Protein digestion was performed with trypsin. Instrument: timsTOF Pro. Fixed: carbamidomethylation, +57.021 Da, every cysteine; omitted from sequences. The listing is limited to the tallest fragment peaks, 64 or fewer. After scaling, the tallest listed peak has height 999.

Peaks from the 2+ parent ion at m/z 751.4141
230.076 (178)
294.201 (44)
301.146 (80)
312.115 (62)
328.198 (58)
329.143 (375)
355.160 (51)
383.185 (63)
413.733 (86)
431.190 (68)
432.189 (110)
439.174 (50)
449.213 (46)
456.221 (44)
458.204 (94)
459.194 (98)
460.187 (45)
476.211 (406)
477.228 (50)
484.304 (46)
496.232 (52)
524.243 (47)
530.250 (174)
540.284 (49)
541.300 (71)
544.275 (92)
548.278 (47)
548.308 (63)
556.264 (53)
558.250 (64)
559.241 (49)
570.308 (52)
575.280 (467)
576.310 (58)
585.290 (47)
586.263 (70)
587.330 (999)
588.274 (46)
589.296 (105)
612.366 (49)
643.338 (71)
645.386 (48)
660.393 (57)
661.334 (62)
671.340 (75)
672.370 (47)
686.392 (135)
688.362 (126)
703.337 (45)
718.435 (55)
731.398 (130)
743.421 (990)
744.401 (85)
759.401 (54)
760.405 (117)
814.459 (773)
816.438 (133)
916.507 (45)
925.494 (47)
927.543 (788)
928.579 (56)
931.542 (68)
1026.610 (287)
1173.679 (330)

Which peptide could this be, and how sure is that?
#1 DNVFVLAGVPAIMR (confidence 0.99)

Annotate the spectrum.
b2 at 230.076, a3 at 301.146, b3-NH3 at 312.115, b3 at 329.143, b4-H2O at 458.204, b4 at 476.211, b5-NH3 at 558.250, y5-NH3 at 570.308, b5 at 575.280, y5 at 587.330, b6-NH3 at 671.340, y6 at 686.392, b6 at 688.362, y7 at 743.421, b7 at 759.401, y8 at 814.459, y9 at 927.543, y10 at 1026.610, y11 at 1173.679

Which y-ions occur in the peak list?
y5, y6, y7, y8, y9, y10 and y11.

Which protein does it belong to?
Competence/damage-inducible protein CinA (CCNA_02756, A0A0H3CBF9), residues 140 to 153.

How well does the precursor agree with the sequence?
Compared with the calculated m/z (751.4134), the error amounts to +0.9 ppm.

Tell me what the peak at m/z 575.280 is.
The signal at m/z 575.280 corresponds to b5, namely the first 5 residues (DNVFV), charge 1+.